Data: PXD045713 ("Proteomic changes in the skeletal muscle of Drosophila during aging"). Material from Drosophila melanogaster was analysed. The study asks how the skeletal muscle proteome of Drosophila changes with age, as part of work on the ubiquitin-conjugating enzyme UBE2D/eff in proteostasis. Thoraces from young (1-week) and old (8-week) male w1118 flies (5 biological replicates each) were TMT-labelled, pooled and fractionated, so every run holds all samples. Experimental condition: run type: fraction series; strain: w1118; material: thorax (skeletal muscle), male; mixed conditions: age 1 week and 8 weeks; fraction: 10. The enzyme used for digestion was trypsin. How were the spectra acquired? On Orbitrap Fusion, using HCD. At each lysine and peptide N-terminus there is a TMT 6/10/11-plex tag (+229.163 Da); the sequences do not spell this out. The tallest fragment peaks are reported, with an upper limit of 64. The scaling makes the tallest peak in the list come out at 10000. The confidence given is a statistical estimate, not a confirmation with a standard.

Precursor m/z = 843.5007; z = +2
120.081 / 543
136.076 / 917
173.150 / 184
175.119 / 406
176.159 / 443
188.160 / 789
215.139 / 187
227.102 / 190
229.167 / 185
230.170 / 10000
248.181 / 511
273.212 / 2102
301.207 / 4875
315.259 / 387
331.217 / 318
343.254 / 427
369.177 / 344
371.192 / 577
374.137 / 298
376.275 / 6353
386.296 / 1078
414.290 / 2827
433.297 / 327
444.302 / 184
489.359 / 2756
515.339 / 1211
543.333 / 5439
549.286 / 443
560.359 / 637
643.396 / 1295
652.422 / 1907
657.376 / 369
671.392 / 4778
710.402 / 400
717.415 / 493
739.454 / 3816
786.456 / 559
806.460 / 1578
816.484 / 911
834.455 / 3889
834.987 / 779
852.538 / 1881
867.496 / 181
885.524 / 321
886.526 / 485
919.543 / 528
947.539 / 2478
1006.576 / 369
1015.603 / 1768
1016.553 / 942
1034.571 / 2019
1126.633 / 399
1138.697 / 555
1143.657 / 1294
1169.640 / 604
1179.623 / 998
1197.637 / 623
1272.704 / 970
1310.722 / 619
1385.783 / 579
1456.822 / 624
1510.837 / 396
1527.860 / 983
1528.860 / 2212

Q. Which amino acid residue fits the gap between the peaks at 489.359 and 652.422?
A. The step is 163.063; tyrosine (Y) has residue mass 163.063 and matches it.

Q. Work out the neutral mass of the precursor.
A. First m/z − 1.00728, then × 2: 1684.987 Da.

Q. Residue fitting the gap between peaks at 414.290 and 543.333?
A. The distance between the peaks is 129.043, which fits the residue mass of glutamate (E), 129.043.

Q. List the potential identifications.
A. ALEQYLSYLK
Assignment confidence: very strong, 99%

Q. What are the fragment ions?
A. {"136.076": "Imm-Y", "230.170": "intact tag", "273.212": "a1", "301.207": "b1", "371.192": "LEQ internal", "376.275": "y1", "386.296": "a2", "414.290": "b2", "489.359": "y2", "515.339": "a3", "543.333": "b3", "643.396": "a4", "652.422": "y3", "671.392": "b4", "739.454": "y4", "806.460": "a5", "834.455": "b5", "834.987": "parent-NH3++", "852.538": "y5", "919.543": "a6", "947.539": "b6", "1006.576": "a7", "1015.603": "y6", "1016.553": "b7-H2O", "1034.571": "b7", "1126.633": "y7-NH3", "1143.657": "y7", "1169.640": "a8", "1179.623": "b8-H2O", "1197.637": "b8", "1272.704": "y8", "1310.722": "b9", "1385.783": "y9"}

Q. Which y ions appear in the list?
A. y1, y2, y3, y4, y5, y6, y7, y8 and y9.

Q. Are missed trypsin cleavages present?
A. No.

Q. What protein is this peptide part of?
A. Vacuolar protein sorting-associated protein 16B (Vps16B, Q9VAG4), residues 174 to 183.